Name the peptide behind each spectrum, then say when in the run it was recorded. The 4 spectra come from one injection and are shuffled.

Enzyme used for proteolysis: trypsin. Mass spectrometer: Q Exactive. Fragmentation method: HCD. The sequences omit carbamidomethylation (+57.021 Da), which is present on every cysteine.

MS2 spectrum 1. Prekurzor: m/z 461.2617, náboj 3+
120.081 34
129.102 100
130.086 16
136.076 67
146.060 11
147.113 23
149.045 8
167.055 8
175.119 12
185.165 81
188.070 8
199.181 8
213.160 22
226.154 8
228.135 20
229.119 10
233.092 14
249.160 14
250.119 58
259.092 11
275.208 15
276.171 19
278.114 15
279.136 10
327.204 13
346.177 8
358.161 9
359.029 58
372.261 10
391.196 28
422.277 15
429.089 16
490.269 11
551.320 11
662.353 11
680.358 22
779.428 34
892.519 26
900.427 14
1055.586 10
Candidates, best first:
1. VINYLVEEFKK [high, 99%]
Annotation: 129.102 (y1-H2O); 185.165 (a2); 136.076 (Imm-Y); 250.119 (NY-CO internal); 120.081 (Imm-F); 779.428 (y6); 391.196 (INY internal); 892.519 (y7); 147.113 (y1); 680.358 (y5); 213.160 (b2); 228.135 (IN internal); 276.171 (FK internal); 130.086 (y1-NH3); 422.277 (y3); 275.208 (y2); 278.114 (NY internal); 327.204 (b3); 490.269 (b4); 551.320 (y4); 259.092 (EE internal); 662.353 (y5-H2O); 1055.586 (y8); 229.119 (VE internal); 358.161 (VEE internal)
tR = 75.7 min

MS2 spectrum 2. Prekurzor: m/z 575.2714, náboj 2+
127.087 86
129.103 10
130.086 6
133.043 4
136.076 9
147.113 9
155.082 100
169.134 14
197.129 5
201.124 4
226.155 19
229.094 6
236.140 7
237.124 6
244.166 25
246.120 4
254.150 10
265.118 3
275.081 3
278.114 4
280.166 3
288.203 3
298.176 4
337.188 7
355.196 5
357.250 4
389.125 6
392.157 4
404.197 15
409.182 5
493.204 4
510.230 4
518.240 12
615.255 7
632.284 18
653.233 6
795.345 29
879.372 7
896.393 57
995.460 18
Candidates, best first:
1. GPVTYNNCPK [high, 99%]
Annotation: 155.082 (b2); 127.087 (a2); 896.393 (y7); 795.345 (y6); 244.166 (y2); 226.155 (a3); 995.460 (y8); 632.284 (y5); 404.197 (y3); 169.134 (PV-CO internal); 518.240 (y4); 254.150 (b3); 129.103 (y1-H2O); 136.076 (Imm-Y); 147.113 (y1); 879.372 (y7-NH3); 236.140 (b3-H2O); 337.188 (b4-H2O); 615.255 (y5-NH3); 389.125 (NNC internal); 130.086 (y1-NH3); 237.124 (TY-CO internal); 229.094 (NN internal); 355.196 (b4); 197.129 (PV internal); 133.043 (Imm-C(cam)); 201.124 (VT internal); 493.204 (TYNN internal); 278.114 (YN internal); 392.157 (YNN internal); 298.176 (PVT internal); 275.081 (NC internal); 280.166 (PVT-H2O internal); 265.118 (TY internal)
tR = 16.5 min

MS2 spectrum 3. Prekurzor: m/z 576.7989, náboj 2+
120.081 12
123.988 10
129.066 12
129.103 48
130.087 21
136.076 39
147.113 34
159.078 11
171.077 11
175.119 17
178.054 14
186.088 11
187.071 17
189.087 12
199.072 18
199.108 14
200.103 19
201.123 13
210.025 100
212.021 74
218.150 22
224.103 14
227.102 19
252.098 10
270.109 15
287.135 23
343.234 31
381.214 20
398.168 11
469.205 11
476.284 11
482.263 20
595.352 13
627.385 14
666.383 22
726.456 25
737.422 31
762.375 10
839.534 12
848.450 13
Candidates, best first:
1. ESAQAALTYAK [high, 99%]
Annotation: 129.103 (y1-H2O); 136.076 (Imm-Y); 147.113 (y1); 737.422 (y7); 287.135 (SAQ internal); 666.383 (y6); 218.150 (y2); 130.087 (y1-NH3); 381.214 (y3); 482.263 (y4); 199.072 (b2-H2O); 270.109 (b3-H2O); 201.123 (y2-NH3); 848.450 (y8-NH3); 595.352 (y5); 189.087 (a2); 398.168 (b4-H2O); 469.205 (b5-H2O)
tR = 37.6 min

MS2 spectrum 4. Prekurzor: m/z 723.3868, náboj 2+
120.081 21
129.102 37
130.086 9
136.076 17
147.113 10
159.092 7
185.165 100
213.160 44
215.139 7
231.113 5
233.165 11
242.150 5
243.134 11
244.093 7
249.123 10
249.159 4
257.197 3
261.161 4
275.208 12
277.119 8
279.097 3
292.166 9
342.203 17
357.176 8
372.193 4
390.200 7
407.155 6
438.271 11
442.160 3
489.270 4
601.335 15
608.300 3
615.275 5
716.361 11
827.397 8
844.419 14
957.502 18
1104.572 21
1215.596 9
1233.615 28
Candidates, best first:
1. VIEFLQDYYKK [high, 99%]
Annotation: 185.165 (a2); 213.160 (b2); 129.102 (y1-H2O); 1233.615 (y9); 1104.572 (y8); 120.081 (Imm-F); 957.502 (y7); 136.076 (Imm-Y); 342.203 (b3); 601.335 (y4); 844.419 (y6); 275.208 (y2); 716.361 (y5); 438.271 (y3); 243.134 (IE internal); 233.165 (FL-CO internal); 147.113 (y1); 249.123 (EF-CO internal); 130.086 (y1-NH3); 292.166 (YK internal); 1215.596 (y9-H2O); 277.119 (EF internal); 357.176 (LQD internal); 827.397 (y6-NH3); 390.200 (IEF internal); 215.139 (IE-CO internal); 244.093 (QD internal); 407.155 (QDY internal); 242.150 (LQ internal); 261.161 (FL internal); 372.193 (IEF-H2O internal); 489.270 (b4); 442.160 (DYY internal); 608.300 (y9-H2O²⁺); 279.097 (DY internal); 257.197 (y2-H2O)
tR = 80.5 min